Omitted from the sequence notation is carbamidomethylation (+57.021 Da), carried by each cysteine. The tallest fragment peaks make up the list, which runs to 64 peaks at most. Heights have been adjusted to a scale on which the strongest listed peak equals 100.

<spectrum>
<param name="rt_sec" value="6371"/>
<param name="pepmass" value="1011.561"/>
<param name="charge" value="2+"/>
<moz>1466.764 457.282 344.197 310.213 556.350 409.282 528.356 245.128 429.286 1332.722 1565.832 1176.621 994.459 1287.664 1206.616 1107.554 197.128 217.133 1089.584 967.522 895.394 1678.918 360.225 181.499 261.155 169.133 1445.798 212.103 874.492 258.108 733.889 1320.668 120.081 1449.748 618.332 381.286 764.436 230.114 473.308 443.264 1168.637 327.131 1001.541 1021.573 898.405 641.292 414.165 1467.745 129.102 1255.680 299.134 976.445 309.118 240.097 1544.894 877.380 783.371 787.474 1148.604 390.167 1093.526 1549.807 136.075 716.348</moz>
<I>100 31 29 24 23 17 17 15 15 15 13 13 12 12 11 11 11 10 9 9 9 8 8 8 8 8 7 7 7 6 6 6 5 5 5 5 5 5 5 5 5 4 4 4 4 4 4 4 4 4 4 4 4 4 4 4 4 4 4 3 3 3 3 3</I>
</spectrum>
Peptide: FPVIVPNSFFSSQVIVNK (firm, 99%)
Molecular formula: C97H148N22O25; Intensity explained: 66%; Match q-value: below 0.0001; From protein: Mechanosensitive ion channel MscS domain-containing protein (KIW84_045320, A0A9D4XK46); Residues: 415-432; Protein's organism: Pisum sativum; Observed mass: 2021.107 Da; Order taken from the database: F1-P2, P6-N7, S12-V14, N17-K18
Annotation:
* 120.081 = F immonium
* 129.102 = y_1-H2O
* 169.133 = int PV-CO
* 197.128 = int PV
* 212.103 = int PN
* 217.133 = a_2
* 245.128 = b_2
* 261.155 = y_2
* 299.134 = int PNS
* 310.213 = int PVI
* 344.197 = b_3
* 360.225 = y_3
* 409.282 = int PVIV
* 429.286 = a_4
* 457.282 = b_4
* 473.308 = y_4
* 528.356 = a_5
* 556.350 = b_5
* 733.889 = y_13(2+)
* 787.474 = y_7
* 874.492 = y_8
* 1001.541 = b_9
* 1021.573 = y_9
* 1148.604 = b_10
* 1168.637 = y_10
* 1255.680 = y_11
* 1449.748 = y_13-NH3
* 1466.764 = y_13
* 1549.807 = b_14
* 1565.832 = y_14
* 1678.918 = y_15

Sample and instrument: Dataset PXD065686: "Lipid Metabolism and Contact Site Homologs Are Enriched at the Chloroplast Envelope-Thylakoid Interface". Origin (species): Lathyrus oleraceus. Experimental condition: material: chloroplast membrane fraction; extract: sucrose gradient membrane fraction, in-gel tryptic digest. Digestion: trypsin. Instrument for these spectra: Orbitrap Eclipse.